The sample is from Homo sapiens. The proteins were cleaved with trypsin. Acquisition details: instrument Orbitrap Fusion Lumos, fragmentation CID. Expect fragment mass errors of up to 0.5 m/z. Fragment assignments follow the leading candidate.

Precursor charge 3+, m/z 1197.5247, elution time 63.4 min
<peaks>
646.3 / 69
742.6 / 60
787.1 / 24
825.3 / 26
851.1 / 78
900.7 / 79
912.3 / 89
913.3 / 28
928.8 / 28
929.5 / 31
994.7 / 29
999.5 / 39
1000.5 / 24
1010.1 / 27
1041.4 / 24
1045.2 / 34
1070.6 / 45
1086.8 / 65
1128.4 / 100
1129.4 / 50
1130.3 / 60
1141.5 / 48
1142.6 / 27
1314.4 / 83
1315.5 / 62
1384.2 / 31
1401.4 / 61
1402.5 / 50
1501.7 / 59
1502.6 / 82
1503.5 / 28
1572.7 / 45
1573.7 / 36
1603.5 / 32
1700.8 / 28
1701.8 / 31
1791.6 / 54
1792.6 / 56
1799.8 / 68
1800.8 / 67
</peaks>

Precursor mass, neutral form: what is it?
Subtract 1.00728 from the m/z and multiply the result by 3: 3589.552 Da.

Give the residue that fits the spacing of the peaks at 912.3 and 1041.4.
Gap: 129.1 | Match: glutamate (E) | Residue mass: 129.0

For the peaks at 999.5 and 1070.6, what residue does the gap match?
Difference 71.1, in line with alanine (A) (residue mass 71.0).

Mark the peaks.
b4 = 646.3, b15^2 = 787.1, y7 = 825.3, b17^2 = 851.1, b18^2 = 900.7, y8 = 912.3, y8 13C = 913.3, b19^2 = 929.5, b20^2 = 994.7, b8 = 999.5, b8 13C = 1000.5, y20^2 = 1010.1, y9 = 1041.4, b21^2 or y21^2 = 1045.2, b9 = 1070.6, y10 = 1128.4, y10 13C = 1129.4, b10 = 1141.5, b10 13C = 1142.6, y12 = 1314.4, y13 = 1401.4, y13 13C = 1402.5, b14 = 1501.7, y14 = 1502.6, y14 13C = 1503.5, b15 = 1572.7, b15 13C = 1573.7, y15 = 1603.5, b17 = 1700.8, b17 13C = 1701.8, y17 = 1791.6, y17 13C = 1792.6, b18 = 1799.8, b18 13C = 1800.8

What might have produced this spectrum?
[+229.1629]-TDEAPQGAAASSSVAGAVGMTTSGESESDDSEM[+15.9949]GR
Conf.: confident
Lower-ranked matches: none in contention

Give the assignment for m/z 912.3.
m/z 912.3 is labelled y8, which refers to the last 8 residues (SDDSEMGR), charge 1+.

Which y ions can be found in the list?
y7, y8, y9, y10, y12, y13, y14, y15, y17 and y20.

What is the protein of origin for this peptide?
Isoform 2 of E3 ubiquitin-protein ligase TRIP12 (TRIP12, Q14669-2), residues 373 to 407; the same sequence is also encoded elsewhere (other genes: 2).